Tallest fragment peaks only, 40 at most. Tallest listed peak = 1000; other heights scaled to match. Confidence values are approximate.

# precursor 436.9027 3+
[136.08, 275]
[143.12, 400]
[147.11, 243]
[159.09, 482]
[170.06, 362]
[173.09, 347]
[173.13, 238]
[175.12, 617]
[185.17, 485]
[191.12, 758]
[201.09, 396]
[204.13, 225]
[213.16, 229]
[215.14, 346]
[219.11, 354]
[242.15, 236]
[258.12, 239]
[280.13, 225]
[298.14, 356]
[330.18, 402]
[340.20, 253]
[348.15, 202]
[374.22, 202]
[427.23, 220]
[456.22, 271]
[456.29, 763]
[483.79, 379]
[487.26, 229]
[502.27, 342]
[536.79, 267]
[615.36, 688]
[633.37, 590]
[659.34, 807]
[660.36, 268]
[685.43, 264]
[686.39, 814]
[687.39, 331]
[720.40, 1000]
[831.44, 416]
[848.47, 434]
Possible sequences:
1. FAELQSPNKFK: 99%
PTMs: none | Elemental formula: C61H93N15O17 | Theoretical neutral mass: 1307.6874 Da | Share of listed intensity explained: 28% | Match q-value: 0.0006 | From protein: Cytosolic non-specific dipeptidase (Cndp2, Q9D1A2) | Location: 365-375
Assignments: y1 = 147.11; a2 = 191.12; b2 = 219.11; internal-PNK = 340.20; b3 = 348.15; y9-H2O++ = 536.79; y5 = 633.37; y6 = 720.40; y7-NH3 = 831.44; y7 = 848.47

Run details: The sample under study is from Mus musculus. Peptides were generated by digestion with trypsin. Fragmentation by HCD; spectra measured on Orbitrap Exploris 480.